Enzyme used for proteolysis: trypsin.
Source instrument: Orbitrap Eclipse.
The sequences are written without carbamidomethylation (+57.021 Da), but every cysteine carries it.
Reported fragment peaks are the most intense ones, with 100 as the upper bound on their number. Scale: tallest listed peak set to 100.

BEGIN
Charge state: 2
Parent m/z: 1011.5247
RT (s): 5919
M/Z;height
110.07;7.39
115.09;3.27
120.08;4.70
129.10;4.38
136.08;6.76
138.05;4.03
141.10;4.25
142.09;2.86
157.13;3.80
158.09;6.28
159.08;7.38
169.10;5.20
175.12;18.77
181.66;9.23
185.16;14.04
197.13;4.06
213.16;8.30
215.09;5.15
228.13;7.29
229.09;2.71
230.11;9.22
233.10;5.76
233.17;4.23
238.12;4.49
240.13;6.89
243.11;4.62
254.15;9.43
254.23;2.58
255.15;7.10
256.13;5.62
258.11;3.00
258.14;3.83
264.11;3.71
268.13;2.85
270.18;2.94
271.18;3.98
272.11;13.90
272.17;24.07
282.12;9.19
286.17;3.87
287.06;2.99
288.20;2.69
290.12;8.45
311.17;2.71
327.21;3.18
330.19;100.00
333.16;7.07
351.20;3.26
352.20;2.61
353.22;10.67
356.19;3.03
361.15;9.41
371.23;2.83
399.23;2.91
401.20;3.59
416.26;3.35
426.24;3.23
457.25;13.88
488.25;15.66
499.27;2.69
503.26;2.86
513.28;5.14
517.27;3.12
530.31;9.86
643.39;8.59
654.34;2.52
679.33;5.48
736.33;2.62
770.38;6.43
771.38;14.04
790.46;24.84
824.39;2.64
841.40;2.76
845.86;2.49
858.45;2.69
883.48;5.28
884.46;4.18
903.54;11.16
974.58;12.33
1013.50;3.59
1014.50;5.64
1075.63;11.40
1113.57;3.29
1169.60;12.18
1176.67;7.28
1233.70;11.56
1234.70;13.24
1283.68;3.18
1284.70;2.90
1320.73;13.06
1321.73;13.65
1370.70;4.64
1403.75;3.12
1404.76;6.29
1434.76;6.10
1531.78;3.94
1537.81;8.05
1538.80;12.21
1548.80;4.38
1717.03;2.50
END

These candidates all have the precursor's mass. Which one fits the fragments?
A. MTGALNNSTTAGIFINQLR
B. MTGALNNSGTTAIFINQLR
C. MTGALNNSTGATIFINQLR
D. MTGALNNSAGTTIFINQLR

It is B, MTGALNNSGTTAIFINQLR.

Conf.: 0.99
Fragment ions: imm F (120.08), y1-NH3 (158.09), y1 (175.12), b2-H2O (215.09), internal-TGA (230.11), b2 (233.10), y2-NH3 (271.18), b3-H2O (272.11), y2 (288.20), b3 (290.12), a4 (333.16), internal-INQ (356.19), b4 (361.15), y3 (416.26), internal-FINQ (503.26), y4-NH3 (513.28), y4 (530.31), y5 (643.39), y6 (790.46), y16-NH3^2 (858.45), y7 (903.54), y8 (974.58), y9 (1075.63), y10 (1176.67), y11 (1233.70), y11 isotope (1234.70), y12 (1320.73), y12 isotope (1321.73), y13 (1434.76), y14-NH3 (1531.78), y14 (1548.80)
Further peaks fit a co-eluting peptide: LVGTLPASLGVEIPANSEPR/2 at m/z 1010.56, with b2 (213.16), b3 (270.18), y2 (272.17), b4 (371.23), y4 (488.25), y7 (770.38)